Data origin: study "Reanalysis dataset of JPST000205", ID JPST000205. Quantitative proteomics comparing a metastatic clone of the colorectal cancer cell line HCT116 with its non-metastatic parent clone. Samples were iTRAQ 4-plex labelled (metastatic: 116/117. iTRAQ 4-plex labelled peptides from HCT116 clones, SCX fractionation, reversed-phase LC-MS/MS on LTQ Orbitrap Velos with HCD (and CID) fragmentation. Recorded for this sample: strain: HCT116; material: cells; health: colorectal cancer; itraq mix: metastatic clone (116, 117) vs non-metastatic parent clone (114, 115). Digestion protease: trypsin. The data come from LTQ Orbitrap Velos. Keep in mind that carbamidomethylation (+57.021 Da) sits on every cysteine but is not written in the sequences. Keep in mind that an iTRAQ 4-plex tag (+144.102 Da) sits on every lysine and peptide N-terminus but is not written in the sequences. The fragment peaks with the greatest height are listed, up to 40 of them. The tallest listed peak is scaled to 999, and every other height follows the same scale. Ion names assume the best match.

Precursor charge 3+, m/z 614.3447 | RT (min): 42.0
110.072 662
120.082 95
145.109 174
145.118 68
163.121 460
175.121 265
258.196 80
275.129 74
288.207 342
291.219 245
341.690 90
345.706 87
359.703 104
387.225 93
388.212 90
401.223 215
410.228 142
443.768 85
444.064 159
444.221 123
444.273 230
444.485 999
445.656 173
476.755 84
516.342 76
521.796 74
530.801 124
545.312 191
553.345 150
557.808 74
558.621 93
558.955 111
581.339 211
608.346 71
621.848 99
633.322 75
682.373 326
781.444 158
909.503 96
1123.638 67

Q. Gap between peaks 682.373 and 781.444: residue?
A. Observed 99.071, residue mass 99.068, matched to valine (V).

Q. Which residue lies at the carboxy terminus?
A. Arginine [R].

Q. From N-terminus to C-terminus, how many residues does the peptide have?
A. Peptide length = 13 residues.

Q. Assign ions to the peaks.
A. y1 +R 175.121; y2 +L 288.207; y4 +QE 545.312; y5 +H 682.373; y5^2 341.690; y6 +V 781.444; y7 +Q 909.503; y9 +TL 1123.638; b1 +L 258.196; b3 +WH 581.339; b4^2 +H 359.703; b5^2 +T 410.228; b7^2 +LQ 530.801; y10-H2O^2 621.848; b5-H2O^2 401.223; b7-H2O^2 521.796; a3 553.345; precursor-H2O^3 608.346; internal HH 275.129; imm H 110.072

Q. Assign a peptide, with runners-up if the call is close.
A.
- LWHHTLQVHQELR (confidence 0.90)

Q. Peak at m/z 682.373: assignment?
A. At m/z 682.373: y5, corresponding to the last 5 residues (HQELR), charge 1+.